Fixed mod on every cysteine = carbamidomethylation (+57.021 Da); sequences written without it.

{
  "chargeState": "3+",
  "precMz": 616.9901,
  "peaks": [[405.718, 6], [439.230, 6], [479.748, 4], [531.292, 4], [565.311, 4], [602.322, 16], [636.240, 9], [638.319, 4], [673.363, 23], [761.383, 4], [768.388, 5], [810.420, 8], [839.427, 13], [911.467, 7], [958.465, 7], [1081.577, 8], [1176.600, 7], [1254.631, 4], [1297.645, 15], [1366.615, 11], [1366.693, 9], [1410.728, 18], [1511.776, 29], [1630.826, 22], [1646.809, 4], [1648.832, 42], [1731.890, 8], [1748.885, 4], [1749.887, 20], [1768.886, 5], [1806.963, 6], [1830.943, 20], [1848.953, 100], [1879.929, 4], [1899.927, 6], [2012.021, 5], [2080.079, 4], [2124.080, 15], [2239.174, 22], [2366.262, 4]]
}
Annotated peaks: [(405.718, "y_8 2+"), (439.230, "b_4"), (531.292, "y_5"), (602.322, "y_6"), (673.363, "y_7"), (768.388, "b_7"), (810.420, "y_8"), (839.427, "b_8"), (911.467, "y_9"), (1081.577, "y_11"), (1176.600, "b_11"), (1297.645, "y_13"), (1410.728, "y_14"), (1511.776, "y_15"), (1630.826, "y_16-H2O"), (1648.832, "y_16"), (1731.890, "y_17-H2O"), (1749.887, "y_17"), (1848.953, "precursor")]
Leading candidate: VTHTITDAVTHAAEGLGR
How sure: almost certain, 99%
Runners-up: none
PTMs: none | Molecular formula: C78H129N25O27 | Calculated monoisotopic mass: 1847.9490 Da | Precursor mass error: -0.3 ppm | Backbone bonds with an ion: 12 of 17 | From protein: Protein FAM25A (Fam25a, Q8CF02) | Measured neutral mass: 1847.948 Da | Residues the ladder does not order: T6-D7, E14-R18

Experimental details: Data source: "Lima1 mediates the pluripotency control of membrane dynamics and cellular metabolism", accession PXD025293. The sample originates from Mus musculus. Recorded for this sample: treatment: proximity-dependent biotinylation of Lima1 interactors; extract: anti-biotin antibody enrichment of biotinylated peptides. The peptides come from proteins digested with trypsin. Measurements were performed with timsTOF Pro as the instrument. Fragment m/z values are singly charged equivalents where a charge could be assigned, and as recorded otherwise.